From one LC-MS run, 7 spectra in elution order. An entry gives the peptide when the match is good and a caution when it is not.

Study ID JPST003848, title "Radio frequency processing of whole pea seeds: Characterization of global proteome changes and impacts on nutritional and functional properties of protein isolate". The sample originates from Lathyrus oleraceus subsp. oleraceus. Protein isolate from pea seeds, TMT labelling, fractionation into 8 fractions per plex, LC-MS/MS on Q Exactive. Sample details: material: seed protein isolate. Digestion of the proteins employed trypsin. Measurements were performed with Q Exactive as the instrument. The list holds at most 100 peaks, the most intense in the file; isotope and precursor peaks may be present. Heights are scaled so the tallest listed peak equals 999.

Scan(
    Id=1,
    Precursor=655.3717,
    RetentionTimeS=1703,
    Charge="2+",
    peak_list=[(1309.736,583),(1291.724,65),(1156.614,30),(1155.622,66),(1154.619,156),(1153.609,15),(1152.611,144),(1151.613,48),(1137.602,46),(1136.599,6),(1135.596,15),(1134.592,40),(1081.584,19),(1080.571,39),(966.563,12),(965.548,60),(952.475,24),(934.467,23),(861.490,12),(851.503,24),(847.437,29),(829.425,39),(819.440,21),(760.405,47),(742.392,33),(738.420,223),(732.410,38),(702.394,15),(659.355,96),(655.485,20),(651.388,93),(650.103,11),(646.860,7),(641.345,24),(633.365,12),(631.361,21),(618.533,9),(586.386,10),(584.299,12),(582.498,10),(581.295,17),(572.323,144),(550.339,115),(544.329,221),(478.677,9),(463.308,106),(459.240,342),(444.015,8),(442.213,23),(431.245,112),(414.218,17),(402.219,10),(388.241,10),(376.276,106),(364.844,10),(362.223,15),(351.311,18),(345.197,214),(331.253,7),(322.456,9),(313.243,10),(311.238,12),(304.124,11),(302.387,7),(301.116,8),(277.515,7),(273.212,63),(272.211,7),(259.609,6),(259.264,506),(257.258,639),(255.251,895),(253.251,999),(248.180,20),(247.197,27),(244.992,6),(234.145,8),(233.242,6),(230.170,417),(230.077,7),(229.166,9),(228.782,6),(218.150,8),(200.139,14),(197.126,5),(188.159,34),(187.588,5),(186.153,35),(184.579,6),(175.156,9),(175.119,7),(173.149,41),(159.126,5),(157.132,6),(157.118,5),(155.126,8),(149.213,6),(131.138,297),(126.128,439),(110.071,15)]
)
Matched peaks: 376.276: y1, 463.308: y2, 550.339: y3, 651.388: y4, 738.420: y5, 851.503: y6, 965.548: y7, 345.197: b1, 459.240: b2, 572.323: b3, 659.355: b4, 760.405: b5, 847.437: b6, 934.467: b7, 442.213: b2-NH3, 641.345: b4-H2O, 742.392: b5-H2O, 829.425: b6-H2O, 431.245: a2, 544.329: a3, 631.361: a4, 732.410: a5, 819.440: a6, 646.860: p-NH3++, 1309.736: p, 230.170: tag ion, 126.128: reporter ion, 131.138: reporter ion
Proposed peptide: [+229.1629]-DNISTSSK[+229.1629]
Confidence in the match: high
Close rivals: -
Mods: a TMT 6/10/11-plex tag on the N-terminus and a TMT 6/10/11-plex tag on K8; Molecular formula: C49[13C]8H98N12[15N]2O20; Share of listed intensity explained: 47%; From protein: C2.6 protein (C2.6, Q0WX62); Neutral mass: 1308.729 Da

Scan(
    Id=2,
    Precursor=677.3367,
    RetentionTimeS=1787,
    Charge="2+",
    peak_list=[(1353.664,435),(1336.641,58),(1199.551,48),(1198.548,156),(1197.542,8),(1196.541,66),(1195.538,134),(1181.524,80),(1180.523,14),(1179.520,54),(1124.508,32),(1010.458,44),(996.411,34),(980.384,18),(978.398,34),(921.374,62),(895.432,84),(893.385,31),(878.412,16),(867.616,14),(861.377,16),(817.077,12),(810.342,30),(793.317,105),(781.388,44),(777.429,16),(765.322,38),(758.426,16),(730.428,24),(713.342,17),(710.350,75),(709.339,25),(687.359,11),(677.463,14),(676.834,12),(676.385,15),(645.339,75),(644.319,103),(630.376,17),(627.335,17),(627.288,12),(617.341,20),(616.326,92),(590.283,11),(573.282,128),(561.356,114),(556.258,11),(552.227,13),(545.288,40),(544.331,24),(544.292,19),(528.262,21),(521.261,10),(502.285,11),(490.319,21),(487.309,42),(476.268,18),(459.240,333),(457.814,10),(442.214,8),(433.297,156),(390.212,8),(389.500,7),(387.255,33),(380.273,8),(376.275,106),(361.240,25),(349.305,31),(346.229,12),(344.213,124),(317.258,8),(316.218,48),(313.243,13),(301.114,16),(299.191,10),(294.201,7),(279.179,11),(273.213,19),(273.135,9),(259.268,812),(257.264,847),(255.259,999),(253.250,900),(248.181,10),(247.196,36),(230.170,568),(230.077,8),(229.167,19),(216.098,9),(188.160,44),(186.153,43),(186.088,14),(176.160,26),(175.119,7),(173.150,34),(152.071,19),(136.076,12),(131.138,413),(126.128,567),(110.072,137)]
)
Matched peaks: 376.275: y1, 433.297: y2, 561.356: y3, 710.350: y4, 781.388: y5, 895.432: y6, 1010.458: y7, 344.213: b1, 459.240: b2, 573.282: b3, 644.319: b4, 793.317: b5, 921.374: b6, 978.398: b7, 544.331: y3-NH3, 878.412: y6-NH3, 442.214: b2-NH3, 556.258: b3-NH3, 627.288: b4-NH3, 316.218: a1, 545.288: a3, 616.326: a4, 765.322: a5, 893.385: a6, 1353.664: p, 301.114: internal DNA, 230.170: tag ion, 126.128: reporter ion, 131.138: reporter ion
Proposed peptide: [+229.1629]-NDNAC[+45.9877]QGK[+229.1629]
Confidence in the match: fairly high
Close rivals: -
Neutral mass: 1352.659 Da

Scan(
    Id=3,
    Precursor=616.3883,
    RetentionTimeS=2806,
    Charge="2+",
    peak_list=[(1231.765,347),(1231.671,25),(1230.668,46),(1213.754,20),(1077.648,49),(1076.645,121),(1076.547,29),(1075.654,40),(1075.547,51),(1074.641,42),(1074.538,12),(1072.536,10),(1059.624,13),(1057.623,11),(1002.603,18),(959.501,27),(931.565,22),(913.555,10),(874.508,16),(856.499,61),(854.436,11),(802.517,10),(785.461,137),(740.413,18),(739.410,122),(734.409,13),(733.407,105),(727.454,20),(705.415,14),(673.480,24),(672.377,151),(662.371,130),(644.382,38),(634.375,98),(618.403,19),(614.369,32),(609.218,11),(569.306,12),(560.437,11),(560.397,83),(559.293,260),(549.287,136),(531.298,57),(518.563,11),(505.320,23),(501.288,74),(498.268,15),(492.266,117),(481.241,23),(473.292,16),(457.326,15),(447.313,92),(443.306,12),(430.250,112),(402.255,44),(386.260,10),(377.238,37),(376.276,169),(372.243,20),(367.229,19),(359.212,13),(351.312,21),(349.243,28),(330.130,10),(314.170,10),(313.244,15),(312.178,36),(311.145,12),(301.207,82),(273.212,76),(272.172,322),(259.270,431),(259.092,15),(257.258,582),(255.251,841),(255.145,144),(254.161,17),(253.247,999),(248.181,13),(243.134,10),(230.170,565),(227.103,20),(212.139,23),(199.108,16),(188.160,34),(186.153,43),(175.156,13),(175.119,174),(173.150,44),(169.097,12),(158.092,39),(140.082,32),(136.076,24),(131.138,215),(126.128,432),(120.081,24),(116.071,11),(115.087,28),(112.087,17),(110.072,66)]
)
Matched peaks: 376.276: y1, 447.313: y2, 560.397: y3, 673.480: y4, 802.517: y5, 931.565: y6, 301.207: b1, 430.250: b2, 559.293: b3, 672.377: b4, 785.461: b5, 856.499: b6, 913.555: y6-H2O, 273.212: a1, 402.255: a2, 531.298: a3, 644.382: a4, 1231.765: p, 230.170: tag ion, 126.128: reporter ion, 131.138: reporter ion
Proposed peptide: [+229.1629]-AEEILAK[+229.1629]
Confidence in the match: low
Close rivals: [+229.1629]-AEELLAK[+229.1629] (low)
Leucine and isoleucine cannot be told apart here.
Neutral mass: 1230.762 Da

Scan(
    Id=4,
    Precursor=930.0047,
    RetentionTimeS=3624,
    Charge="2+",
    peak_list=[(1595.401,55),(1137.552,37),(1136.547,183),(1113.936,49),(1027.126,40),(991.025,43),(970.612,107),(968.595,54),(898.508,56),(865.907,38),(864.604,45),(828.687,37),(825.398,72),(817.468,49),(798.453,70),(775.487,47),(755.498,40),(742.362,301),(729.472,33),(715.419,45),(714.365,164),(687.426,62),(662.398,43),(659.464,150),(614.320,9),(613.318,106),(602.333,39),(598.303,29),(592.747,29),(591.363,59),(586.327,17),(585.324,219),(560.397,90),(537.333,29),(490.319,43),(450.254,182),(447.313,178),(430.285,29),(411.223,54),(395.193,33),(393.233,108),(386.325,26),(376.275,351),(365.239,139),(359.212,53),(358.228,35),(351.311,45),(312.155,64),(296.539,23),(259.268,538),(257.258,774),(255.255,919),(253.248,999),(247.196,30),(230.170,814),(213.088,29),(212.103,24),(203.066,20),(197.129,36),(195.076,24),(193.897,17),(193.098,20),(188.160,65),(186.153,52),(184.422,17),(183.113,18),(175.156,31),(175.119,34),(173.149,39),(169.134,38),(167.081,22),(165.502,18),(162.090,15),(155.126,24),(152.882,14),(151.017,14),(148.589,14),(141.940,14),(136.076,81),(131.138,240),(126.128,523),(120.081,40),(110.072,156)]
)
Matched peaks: 376.275: y1, 447.313: y2, 560.397: y3, 659.464: y4, 970.612: y7, 393.233: b1, 450.254: b2, 613.318: b3, 742.362: b4, 430.285: y2-NH3, 825.398: b5-CH4SO, 1136.547: b8-CH4SO, 365.239: a1, 585.324: a3, 714.365: a4, 312.155: internal PVD, 411.223: internal PVDV, 136.076: immonium Y, 230.170: tag ion, 126.128: reporter ion, 131.138: reporter ion, 586.327: a3 isotope, 614.320: b3 isotope, 1137.552: b8-CH4SO isotope
Proposed peptide: [+229.1629]-YGYEM[+15.9949]PVDVLAK[+229.1629]
Confidence in the match: high
Close rivals: -
Mods: a TMT 6/10/11-plex tag on the N-terminus, oxidation on M5 and a TMT 6/10/11-plex tag on K12; Molecular formula: C80[13C]8H137N15[15N]2O24S; Share of listed intensity explained: 44%; Neutral mass: 1857.995 Da

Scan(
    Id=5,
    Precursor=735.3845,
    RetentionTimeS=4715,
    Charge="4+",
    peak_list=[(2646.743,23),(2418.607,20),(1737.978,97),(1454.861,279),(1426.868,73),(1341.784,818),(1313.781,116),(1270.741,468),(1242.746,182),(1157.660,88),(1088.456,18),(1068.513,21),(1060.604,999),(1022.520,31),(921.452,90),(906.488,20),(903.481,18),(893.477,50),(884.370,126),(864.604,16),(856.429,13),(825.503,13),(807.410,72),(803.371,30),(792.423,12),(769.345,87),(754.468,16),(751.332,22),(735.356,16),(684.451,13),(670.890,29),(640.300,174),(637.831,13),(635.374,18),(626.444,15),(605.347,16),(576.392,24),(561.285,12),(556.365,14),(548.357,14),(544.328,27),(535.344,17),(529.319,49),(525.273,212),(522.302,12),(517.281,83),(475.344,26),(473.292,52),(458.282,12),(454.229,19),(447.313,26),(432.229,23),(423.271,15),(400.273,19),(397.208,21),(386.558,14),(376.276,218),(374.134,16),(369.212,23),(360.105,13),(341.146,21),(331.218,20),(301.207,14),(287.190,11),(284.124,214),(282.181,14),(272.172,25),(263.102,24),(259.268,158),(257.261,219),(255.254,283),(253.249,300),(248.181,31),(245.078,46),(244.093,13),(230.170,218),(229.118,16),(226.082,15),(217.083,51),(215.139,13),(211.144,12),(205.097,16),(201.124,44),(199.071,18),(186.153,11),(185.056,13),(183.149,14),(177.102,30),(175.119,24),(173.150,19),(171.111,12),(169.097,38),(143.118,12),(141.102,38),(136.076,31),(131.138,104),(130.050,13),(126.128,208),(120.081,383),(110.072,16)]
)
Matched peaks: 376.276: y1, 525.273: y2, 640.300: y3, 769.345: y4, 884.370: y5, 1088.456: y7, 331.218: b1, 517.281: b3, 473.292: b5++, 1060.604: b6, 1157.660: b7, 1270.741: b8, 1341.784: b9, 1454.861: b10, 1737.978: b13, 751.332: y4-H2O, 1242.746: a8, 1313.781: a9, 1426.868: a10, 141.102: internal PA-CO, 143.118: internal LG-CO, 169.097: internal PA, 171.111: internal LG, 177.102: internal GF-CO, 183.149: internal PL-CO, 201.124: internal DL-CO, 205.097: internal GF, 211.144: internal PL, 217.083: internal DE-CO, 229.118: internal DL, 245.078: internal DE, 263.102: internal FD, 282.181: internal PLA, 284.124: internal PAD, 360.105: internal DED, 397.208: internal DPLA, 454.229: internal PADLG, 544.328: internal DAK[+229.1629], 120.081: immonium F, 230.170: tag ion, 126.128: reporter ion, 131.138: reporter ion
Proposed peptide: [+229.1629]-TADAK[+229.1629]DPLAIPADLGFDEDC[+45.9877]K[+229.1629]
Confidence in the match: fairly high
Close rivals: -
From protein: NADPH-dependent aldehyde reductase 1 (KIW84_030484, A0A9D4XPH4); Neutral mass: 2937.509 Da

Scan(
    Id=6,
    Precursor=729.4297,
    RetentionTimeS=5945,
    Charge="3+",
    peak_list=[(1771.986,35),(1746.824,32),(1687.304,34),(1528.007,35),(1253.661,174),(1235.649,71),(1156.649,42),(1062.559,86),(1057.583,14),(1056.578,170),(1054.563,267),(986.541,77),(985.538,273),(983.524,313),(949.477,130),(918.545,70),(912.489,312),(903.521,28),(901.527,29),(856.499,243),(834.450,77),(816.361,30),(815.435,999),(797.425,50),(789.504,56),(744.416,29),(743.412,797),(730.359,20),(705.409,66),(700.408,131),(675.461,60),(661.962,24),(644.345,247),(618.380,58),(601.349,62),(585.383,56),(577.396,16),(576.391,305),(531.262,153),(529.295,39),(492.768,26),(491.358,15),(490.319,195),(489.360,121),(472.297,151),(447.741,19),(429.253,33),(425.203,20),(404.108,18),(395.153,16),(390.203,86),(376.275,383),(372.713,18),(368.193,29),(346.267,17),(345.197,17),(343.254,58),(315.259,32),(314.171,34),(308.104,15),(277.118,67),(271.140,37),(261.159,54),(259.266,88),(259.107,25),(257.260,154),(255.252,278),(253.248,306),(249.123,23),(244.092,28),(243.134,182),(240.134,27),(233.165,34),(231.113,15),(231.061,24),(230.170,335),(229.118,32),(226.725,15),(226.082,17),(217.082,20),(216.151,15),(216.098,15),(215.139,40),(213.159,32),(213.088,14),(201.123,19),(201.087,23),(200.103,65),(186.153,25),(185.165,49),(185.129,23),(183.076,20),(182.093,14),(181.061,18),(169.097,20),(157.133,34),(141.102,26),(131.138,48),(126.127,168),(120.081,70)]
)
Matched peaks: 376.275: y1, 489.360: y2, 576.391: y3, 675.461: y4, 789.504: y5, 918.545: y6, 345.197: b1, 531.262: b3, 644.345: b4, 743.412: b5, 856.499: b6, 985.538: b7, 1056.578: b8, 901.527: y6-NH3, 314.171: internal IEA, 230.170: tag ion, 126.127: reporter ion, 131.138: reporter ion, 577.396: y3 isotope, 744.416: b5 isotope, 986.541: b7 isotope, 1057.583: b8 isotope
Proposed peptide: [+229.1629]-DADLVIEAVIENVSLK[+229.1629]
Confidence in the match: high
Close rivals: -
Mods: a TMT 6/10/11-plex tag on the N-terminus and a TMT 6/10/11-plex tag on K16; Molecular formula: C92[13C]8H170N20[15N]2O31; Share of listed intensity explained: 38%; From protein: Peroxisomal fatty acid beta-oxidation multifunctional protein mfp2 (KIW84_014301, A0A9D5GZ09); Neutral mass: 2185.267 Da
Likely co-fragmented peptide: [+229.1629]-IEIDDPAAQAIEFLVIDESQNK[+229.1629], charge 4, m/z 729.90; its peaks: 472.297: b2, 490.319: y2, 585.383: b3, 618.380: y3, 700.408: b4, 705.409: y4, 815.435: b5, 834.450: y5, 912.489: b6, 949.477: y6, 983.524: b7, 1054.563: b8, 1062.559: y7, 1253.661: b10

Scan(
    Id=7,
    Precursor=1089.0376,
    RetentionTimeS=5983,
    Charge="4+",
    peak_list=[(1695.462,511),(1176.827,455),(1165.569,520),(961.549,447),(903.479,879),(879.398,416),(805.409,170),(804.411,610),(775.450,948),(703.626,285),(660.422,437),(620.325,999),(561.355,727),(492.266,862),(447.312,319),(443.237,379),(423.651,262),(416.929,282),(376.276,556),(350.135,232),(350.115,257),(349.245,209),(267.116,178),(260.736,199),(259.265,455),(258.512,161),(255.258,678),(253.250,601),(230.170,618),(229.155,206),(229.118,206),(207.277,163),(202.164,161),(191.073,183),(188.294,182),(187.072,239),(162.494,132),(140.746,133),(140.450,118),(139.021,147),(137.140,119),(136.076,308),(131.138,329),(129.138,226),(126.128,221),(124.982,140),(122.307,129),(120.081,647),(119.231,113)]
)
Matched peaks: 376.276: y1, 447.312: y2, 561.355: y3, 660.422: y4, 775.450: y5, 961.549: y7, 492.266: b2, 620.325: b3, 804.411: b5, 903.479: b6, 1165.569: b8, 349.245: a1, 187.072: internal GE, 229.118: internal EV, 350.135: internal FDS, 120.081: immonium F, 136.076: immonium Y, 230.170: tag ion, 126.128: reporter ion, 129.138: reporter ion, 131.138: reporter ion, 805.409: b5 isotope
Proposed peptide: [+229.1629]-FDQPSVFDSSGEVGDITGFYMIDEEGVLQSVDVNAK[+229.1629]
Confidence in the match: fairly high
Close rivals: -
Mods: a TMT 6/10/11-plex tag on the N-terminus and a TMT 6/10/11-plex tag on K36; Molecular formula: C187[13C]8H296N42[15N]2O66S; Share of listed intensity explained: 60%; From protein: Photosystem II reaction center Psb28 protein (KIW84_061754, A0A9D5A4L6); Neutral mass: 4352.121 Da